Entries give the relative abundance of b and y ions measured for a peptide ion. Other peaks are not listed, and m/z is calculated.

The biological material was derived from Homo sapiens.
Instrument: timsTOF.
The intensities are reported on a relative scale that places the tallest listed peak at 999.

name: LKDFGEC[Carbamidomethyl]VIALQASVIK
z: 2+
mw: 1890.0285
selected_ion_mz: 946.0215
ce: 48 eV
productMz: [1387.761,1374.709,1330.740,1246.650,1133.566,1062.529,1041.667,949.445,942.598,850.376,829.514,758.477,645.393,561.303,517.334,504.282,446.297,357.213,242.186]
RelativeIntensity: [385,208,343,323,343,999,510,520,666,916,541,677,583,718,624,302,395,572,593]
assignment: ["y13","b12","y12","b11","b10","b9","y10","b8","y9","b7","y8","y7","y6","b5","y5","b4","y4","b3","b2"]

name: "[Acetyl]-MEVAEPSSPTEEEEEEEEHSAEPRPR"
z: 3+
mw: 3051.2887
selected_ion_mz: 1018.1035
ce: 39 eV
productMz: [1326.071,1313.019,1290.552,1226.031,1177.504,1133.988,1090.472,733.337,699.302,602.249,473.206,402.169,303.101]
RelativeIntensity: [288,197,107,617,362,255,354,382,271,613,579,999,600]
assignment: ["y23++","b23++","y22++","y21++","y20++","y19++","y18++","y12++","b6","b5","b4","b3","b2"]

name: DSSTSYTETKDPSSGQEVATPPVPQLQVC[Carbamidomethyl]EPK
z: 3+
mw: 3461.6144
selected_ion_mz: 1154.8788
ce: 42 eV
productMz: [1492.783,1416.165,1391.735,1215.501,1183.037,1182.081,1100.474,1098.561,1084.977,1036.451,1032.525,1001.508,985.927,972.379,950.408,900.874,871.332,760.366,746.895,696.371,641.241,632.307,533.239,478.178]
RelativeIntensity: [92,358,297,166,257,406,44,284,358,209,414,44,284,257,523,467,175,288,414,999,345,87,262,244]
assignment: ["y13","b27++","y12","b11","b23++","y22++","b10","y9","b21++","b20++","y19++","y8","b19++","b9","b18++","b17++","b8","y6","y13++","y12++","b6","y5","y4","b5"]

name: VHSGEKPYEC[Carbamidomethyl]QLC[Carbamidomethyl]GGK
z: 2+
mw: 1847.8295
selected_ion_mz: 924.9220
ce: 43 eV
productMz: [1211.518,898.442,822.360,638.326,534.270,510.231,381.188]
RelativeIntensity: [425,350,999,524,158,283,758]
assignment: ["y10","b8","y7","b6","y5","b5","b4"]

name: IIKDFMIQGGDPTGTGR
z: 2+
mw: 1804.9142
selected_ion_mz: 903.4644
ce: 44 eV
productMz: [1451.658,1336.631,1218.619,1189.563,1058.522,1046.570,989.549,945.438,861.490,817.380,760.358,748.406,617.366,588.310,470.297,390.210]
RelativeIntensity: [242,495,437,960,495,456,378,727,766,534,708,252,87,999,553,815]
assignment: ["y14","y13","b11","y12","y11","b9","b8","y10","b7","y9","y8","b6","b5","y6","b4","y4"]

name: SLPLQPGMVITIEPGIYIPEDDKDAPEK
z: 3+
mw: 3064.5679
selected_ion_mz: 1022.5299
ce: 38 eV
productMz: [1264.135,1256.600,1187.098,1143.516,1121.578,1015.502,843.915,824.433,802.394,687.367,636.372,539.319,444.245,411.260,298.176]
RelativeIntensity: [999,642,178,254,319,799,330,346,346,356,248,427,216,497,427]
assignment: ["y23++","y11","y21++","y10","y20++","y18++","y15++","b8","y7","y6","b6","b5","y4","b4","b3"]

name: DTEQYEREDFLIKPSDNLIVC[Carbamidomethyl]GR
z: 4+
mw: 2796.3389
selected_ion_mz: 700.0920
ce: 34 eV
productMz: [1667.791,1426.612,1313.528,1258.657,1166.460,1130.562,1097.519,1051.433,1040.977,1033.510,983.955,946.477,831.451,770.352,766.289,742.916,717.408,686.374,657.268,637.246,629.832,604.324,583.733,565.785,526.220,491.239,474.183,392.171,346.124,175.119]
RelativeIntensity: [26,105,86,133,97,145,233,100,145,102,119,100,18,157,115,117,153,239,165,94,177,456,121,147,235,999,97,752,115,179]
assignment: ["b13","b11","b10","y11","b9","y10","b18++","b8","b17++","y9","b16++","y8","y7","b12++","b6","y13++","y6","y12++","b10++","b5","y11++","y5","b9++","y10++","b8++","y4","b4","y3","b3","y1"]

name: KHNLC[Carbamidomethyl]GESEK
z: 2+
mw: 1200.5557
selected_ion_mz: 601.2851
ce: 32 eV
productMz: [1055.458,936.409,926.415,839.383,822.366,709.282,266.161]
RelativeIntensity: [250,812,300,237,699,999,749]
assignment: ["b9","y8","b8","b7","y7","y6","b2"]

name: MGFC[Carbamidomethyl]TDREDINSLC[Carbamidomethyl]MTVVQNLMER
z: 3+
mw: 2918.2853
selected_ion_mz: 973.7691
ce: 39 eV
productMz: [1225.498,1112.414,1089.572,988.524,889.456,850.347,790.388,713.790,690.825,662.329,610.810,435.202,304.162]
RelativeIntensity: [326,459,92,296,408,245,887,999,632,673,133,612,866]
assignment: ["b10","b9","y9","y8","y7","b14++","y6","b12++","y11++","y5","y10++","y3","y2"]

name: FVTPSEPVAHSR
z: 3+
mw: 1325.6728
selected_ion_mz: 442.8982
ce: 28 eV
productMz: [979.496,882.443,795.411,666.368,661.319,569.315,540.775,490.251,470.247,441.725,399.210,333.688,262.151]
RelativeIntensity: [199,373,522,999,487,447,253,770,542,487,482,293,591]
assignment: ["y9","y8","y7","y6","b6","y5","y10++","y9++","y4","y8++","y3","y6++","y2"]